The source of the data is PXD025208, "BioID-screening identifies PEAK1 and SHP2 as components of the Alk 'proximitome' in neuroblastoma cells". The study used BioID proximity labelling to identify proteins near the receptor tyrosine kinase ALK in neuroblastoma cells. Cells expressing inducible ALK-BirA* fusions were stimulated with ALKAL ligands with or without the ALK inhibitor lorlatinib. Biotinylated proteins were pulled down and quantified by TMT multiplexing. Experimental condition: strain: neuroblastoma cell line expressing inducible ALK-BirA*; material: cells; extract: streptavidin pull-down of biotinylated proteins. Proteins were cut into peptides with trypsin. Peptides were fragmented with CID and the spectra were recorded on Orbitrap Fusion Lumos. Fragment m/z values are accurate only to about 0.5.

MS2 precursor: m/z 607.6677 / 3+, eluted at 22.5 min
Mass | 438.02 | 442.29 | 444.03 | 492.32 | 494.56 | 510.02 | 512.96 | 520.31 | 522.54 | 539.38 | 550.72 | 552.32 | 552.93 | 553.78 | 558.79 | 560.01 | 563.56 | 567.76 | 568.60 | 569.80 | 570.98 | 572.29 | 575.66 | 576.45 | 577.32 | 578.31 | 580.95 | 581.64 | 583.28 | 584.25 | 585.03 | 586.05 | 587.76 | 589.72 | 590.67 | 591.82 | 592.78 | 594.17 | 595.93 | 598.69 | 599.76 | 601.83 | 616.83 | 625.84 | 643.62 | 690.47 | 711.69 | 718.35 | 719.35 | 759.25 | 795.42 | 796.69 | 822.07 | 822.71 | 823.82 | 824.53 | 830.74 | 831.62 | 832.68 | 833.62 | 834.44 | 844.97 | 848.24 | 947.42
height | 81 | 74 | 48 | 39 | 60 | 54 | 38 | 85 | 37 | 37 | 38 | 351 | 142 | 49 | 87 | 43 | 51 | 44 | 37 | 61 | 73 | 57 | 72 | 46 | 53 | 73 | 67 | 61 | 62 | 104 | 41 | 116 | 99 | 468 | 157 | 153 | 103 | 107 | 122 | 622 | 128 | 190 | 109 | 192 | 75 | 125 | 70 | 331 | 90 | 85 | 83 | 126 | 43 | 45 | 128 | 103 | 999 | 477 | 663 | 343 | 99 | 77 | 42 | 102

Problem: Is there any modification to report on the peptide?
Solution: Yes. What should be reported: a TMTpro tag on the N-terminus and a TMTpro tag on K2.

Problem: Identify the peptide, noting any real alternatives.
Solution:
- (+304.21)-HK(+304.21)GGDSSSGPQR	95%

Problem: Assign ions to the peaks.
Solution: b(5)²⁺ at 552.32; y(7) at 718.35; p-H2O³⁺ at 601.83; b(11)²⁺ at 823.82; y(11)²⁺ at 690.47; b(6)²⁺ at 595.93; y(10) at 947.42; y(7)+i at 719.35; b(2)²⁺ at 438.02; b(1) at 442.29

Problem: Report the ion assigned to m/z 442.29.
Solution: m/z: 442.29 | Ion: b(1) | Description: the first residue (H), charge 1+

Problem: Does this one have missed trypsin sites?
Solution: 1, located after K2.